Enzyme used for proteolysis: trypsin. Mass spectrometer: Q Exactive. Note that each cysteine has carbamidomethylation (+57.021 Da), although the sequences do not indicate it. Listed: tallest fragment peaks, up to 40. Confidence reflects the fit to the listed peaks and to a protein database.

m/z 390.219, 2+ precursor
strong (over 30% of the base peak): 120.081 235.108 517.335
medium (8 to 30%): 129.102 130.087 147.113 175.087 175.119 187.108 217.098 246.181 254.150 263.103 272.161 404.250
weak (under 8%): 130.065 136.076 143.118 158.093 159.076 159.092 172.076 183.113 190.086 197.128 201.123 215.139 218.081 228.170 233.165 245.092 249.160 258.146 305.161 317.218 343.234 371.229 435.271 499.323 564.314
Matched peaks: immonium F at 120.08; y1-H2O at 129.10; y1-NH3 at 130.09; y1 at 147.11; int. SA at 159.08; int. LS-H2O at 183.11; int. LS at 201.12; y2-H2O at 228.17; a2 at 235.11; b2-H2O at 245.09; y2 at 246.18; int. LSA-H2O at 254.15; int. SAV at 258.15; b2 at 263.10; int. LSA at 272.16; y3 at 317.22; int. LSAV at 371.23; y4 at 404.25; y5-H2O at 499.32; y5 at 517.34
Leading candidate: DFLSAVK
Confidence in the match: 0.99
PTMs: none | Elemental formula: C36H58N8O11 | Monoisotopic mass: 778.4225 Da | Intensity explained: 76% | Cleavages seen: 5 of 6 | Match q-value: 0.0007 | Precursor neutral mass: 778.423 Da